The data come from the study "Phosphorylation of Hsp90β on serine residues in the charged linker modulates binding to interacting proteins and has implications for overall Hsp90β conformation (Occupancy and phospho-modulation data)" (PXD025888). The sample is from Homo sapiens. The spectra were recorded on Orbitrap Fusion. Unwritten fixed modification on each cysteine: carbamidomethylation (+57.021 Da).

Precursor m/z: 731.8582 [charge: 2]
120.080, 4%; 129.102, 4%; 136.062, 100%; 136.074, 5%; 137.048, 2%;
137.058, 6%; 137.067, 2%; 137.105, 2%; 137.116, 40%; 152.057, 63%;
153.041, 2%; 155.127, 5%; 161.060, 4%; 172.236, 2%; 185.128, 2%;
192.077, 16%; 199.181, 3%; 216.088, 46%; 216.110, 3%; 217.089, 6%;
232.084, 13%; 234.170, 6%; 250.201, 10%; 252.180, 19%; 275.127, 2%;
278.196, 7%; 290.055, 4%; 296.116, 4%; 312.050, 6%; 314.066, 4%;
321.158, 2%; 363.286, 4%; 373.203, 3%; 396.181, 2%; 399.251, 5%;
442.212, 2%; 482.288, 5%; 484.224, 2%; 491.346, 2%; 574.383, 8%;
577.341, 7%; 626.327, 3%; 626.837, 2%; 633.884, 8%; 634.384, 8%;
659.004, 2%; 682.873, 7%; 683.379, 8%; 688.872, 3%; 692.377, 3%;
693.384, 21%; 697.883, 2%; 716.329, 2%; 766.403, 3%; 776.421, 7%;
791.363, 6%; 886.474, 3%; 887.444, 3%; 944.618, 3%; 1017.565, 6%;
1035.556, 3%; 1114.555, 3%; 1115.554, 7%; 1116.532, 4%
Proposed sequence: IK[+8.0142]LQT[+79.9663]PNT[+79.9663]FPK[+8.0142] (99%)
Calculated monoisotopic mass: 1461.7005 Da
Measured neutral mass: 1461.702 Da
What each peak is: 137.116 y1-H2O, 693.384 y6-H3PO4, 252.180 y2, 250.201 b2, 683.379 precursor-H3PO4++ M+1, 574.383 b5-H3PO4, 682.873 precursor-H3PO4++, 1115.554 y9-H3PO4, 791.363 y6, 234.170 y2-H2O, 482.288 y4-H3PO4, 155.127 y1, 399.251 y3, 120.080 Imm-F, 363.286 b3, 626.327 y10-H3PO4++, 626.837 y10-H3PO4++ M+1, 491.346 b4, 396.181 y6++